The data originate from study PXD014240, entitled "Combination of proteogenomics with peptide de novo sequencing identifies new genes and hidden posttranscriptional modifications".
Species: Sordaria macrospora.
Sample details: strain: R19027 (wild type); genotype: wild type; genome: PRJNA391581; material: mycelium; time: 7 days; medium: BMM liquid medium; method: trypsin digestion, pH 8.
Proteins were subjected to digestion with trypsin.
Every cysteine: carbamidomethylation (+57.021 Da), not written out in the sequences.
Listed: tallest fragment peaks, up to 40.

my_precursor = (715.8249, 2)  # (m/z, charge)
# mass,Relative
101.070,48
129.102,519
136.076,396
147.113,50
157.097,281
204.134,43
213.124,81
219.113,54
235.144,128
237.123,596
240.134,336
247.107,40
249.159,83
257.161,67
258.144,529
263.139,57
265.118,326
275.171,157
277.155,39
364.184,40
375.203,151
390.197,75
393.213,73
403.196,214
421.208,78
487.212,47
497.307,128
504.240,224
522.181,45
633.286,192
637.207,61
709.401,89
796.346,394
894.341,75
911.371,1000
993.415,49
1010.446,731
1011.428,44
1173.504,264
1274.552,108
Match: GVTYVDYENDQK
Match confidence: 0.99
Runners-up: -
Modified residues: none; Theoretical neutral mass: 1429.6361 Da; Explained intensity: 90%; Cleavages seen: 10 of 11; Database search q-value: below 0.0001; Taxon: Sordaria macrospora; Peptide ends: one end was not made by the enzyme; Residues whose order the peaks leave open: G1-V2
Interpreted peaks: imm(Q) 101.070 | a2 129.102 | imm(Y) 136.076 | y1 147.113 | b2 157.097 | int. YV-CO 235.144 | int. TY-CO 237.123 | b3-H2O 240.134 | int. TY-H2O 247.107 | y2-H2O 257.161 | b3 258.144 | int. YV 263.139 | int. TY 265.118 | y2 275.171 | int. VTY 364.184 | y3 390.197 | a4 393.213 | b4-H2O 403.196 | b4 421.208 | y4-NH3 487.212 | y4 504.240 | int. DYEN 522.181 | y5 633.286 | y6 796.346 | y7-NH3 894.341 | y7 911.371 | y8-NH3 993.415 | y8 1010.446 | y9 1173.504 | y10 1274.552